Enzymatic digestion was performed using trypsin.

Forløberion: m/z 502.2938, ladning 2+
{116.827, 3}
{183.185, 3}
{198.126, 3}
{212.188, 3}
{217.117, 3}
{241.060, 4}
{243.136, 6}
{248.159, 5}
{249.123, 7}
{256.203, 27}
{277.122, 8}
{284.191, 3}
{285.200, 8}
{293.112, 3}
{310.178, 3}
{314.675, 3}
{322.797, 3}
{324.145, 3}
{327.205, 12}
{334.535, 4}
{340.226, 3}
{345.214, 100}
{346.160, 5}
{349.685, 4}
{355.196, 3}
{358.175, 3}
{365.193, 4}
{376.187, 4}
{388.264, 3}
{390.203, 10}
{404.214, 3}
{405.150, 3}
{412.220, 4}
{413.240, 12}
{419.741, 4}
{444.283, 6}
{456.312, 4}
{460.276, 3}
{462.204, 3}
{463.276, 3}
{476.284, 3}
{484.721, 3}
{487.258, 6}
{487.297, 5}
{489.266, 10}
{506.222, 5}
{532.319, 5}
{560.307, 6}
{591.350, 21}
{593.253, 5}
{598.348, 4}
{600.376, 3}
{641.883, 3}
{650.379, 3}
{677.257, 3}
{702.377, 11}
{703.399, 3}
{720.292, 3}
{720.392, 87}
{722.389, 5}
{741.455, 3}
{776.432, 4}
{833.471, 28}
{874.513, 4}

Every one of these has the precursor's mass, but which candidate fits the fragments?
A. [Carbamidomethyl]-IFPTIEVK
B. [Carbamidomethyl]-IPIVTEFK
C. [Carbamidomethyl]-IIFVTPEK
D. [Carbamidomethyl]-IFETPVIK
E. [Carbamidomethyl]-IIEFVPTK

[Carbamidomethyl]-IIEFVPTK, listed as E. Count the b and y ions that match: 1 for A, 1 for B, 3 for C, 2 for D and 9 for E.

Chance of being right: 0.90
Peak assignments:
243.136,internal IE
248.159,y2
256.203,a2
284.191,b2
327.205,y3-18
345.214,y3
358.175,internal EFV-18
376.187,internal EFV
390.203,internal IEF
413.240,b3
444.283,y4
560.307,b4
591.350,y5
702.377,y6-18
720.392,y6
833.471,y7